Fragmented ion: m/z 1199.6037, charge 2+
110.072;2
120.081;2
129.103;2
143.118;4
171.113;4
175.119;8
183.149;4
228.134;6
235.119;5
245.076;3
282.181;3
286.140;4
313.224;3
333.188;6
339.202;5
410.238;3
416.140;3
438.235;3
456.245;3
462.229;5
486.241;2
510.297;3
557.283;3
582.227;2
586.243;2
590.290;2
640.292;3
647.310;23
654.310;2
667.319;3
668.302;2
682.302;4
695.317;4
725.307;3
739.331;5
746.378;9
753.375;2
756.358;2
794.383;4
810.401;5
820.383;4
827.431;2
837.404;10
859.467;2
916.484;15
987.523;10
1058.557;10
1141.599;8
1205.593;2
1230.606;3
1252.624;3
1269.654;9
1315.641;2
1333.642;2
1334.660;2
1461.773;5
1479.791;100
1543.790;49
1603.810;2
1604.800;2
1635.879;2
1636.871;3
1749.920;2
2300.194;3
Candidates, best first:
1) GLGLDENGVPIQM[Oxidation]AAGLVGQESAR (99%)
Molecular formula: C100H168N30O36S
Monoisotopic mass: 2397.1958 Da
Stretches of unproven order: G1-L2, L4-D5, E6-G8, P10-I11, S22-A23
Peaks accounted for: 143.118 is a2+, 171.113 is b2+, 175.119 is y1+, 228.134 is b3+, 245.076 is int. DE, 286.140 is int. GLD, 333.188 is y3+, 339.202 is int. PIQ, 416.140 is int. DENG, 438.235 is b5-H2O+, 456.245 is b5+, 462.229 is y4+, 486.241 is int. PIQM[Oxidation], 590.290 is y5+, 647.310 is y6+, 682.302 is b7-NH3+, 739.331 is b8-NH3+, 746.378 is y7+, 756.358 is b8+, 837.404 is b9-H2O+, 859.467 is y8+, 916.484 is y9+, 987.523 is y10+, 1058.557 is y11+, 1141.599 is y12-CH4SO+, 1205.593 is y12+, 1269.654 is y13-CH4SO+, 1315.641 is y13-H2O+, 1333.642 is y13+, 1479.791 is y15-CH4SO+, 1543.790 is y15+, 1635.879 is y17-CH4SO+, 1636.871 is y17-CH4SO+ isotope, 1749.920 is y18-CH4SO+

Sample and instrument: Species in the dataset: Spodoptera frugiperda and Trichoplusia ni. Conditions of this sample: strain: Sf21; material: cells; extract: tryptic peptides, high pH reversed-phase prefractionated; method: MaxQuant Andromeda peak list, HCD FTMS. Protein cleavage by trypsin. Where isotope peaks gave a fragment's charge, it was converted to its singly charged m/z.